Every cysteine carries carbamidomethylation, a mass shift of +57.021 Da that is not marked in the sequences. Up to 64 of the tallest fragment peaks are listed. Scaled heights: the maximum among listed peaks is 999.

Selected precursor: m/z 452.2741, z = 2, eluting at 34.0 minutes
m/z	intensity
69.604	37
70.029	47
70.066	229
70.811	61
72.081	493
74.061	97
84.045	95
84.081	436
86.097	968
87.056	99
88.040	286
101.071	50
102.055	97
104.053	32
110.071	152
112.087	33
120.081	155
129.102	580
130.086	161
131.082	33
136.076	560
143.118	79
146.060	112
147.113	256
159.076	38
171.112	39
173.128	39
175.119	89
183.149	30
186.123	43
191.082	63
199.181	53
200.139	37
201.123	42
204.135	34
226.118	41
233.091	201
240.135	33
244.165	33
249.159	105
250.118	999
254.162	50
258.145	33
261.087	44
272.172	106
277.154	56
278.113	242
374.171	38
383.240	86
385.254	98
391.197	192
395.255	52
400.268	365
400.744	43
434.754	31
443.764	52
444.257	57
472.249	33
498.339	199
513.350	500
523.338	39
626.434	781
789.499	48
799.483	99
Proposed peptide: NYLLPRK (confidence 65%) / NYLIPRK (confidence 25%)
These differ only by I and L, which have the same mass.
Fragment matches (top candidate): y1 = 147.113, y3 = 400.268, y4 = 513.350, y5 = 626.434, y6 = 789.499, y6²⁺ = 395.255, b2 = 278.113, b3 = 391.197, y1-H2O = 129.102, y1-NH3 = 130.086, y3-NH3 = 383.240, b2-NH3 = 261.087, b3-NH3 = 374.171, a1 = 87.056, a2 = 250.118, prec-NH3²⁺ = 443.764, int. YL-CO = 249.159, int. PR = 254.162, int. YL = 277.154, P immonium = 70.066, K-NH3 immonium = 84.081, L/I immonium = 86.097, R-NH3 immonium = 112.087, Y immonium = 136.076

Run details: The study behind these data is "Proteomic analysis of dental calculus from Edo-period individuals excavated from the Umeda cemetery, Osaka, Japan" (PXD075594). Recorded for this sample: organism: Homo sapiens; material: dental calculus (archaeological). The proteins were cleaved with trypsin. The instrument in this experiment was Q Exactive Plus; ions were fragmented by HCD.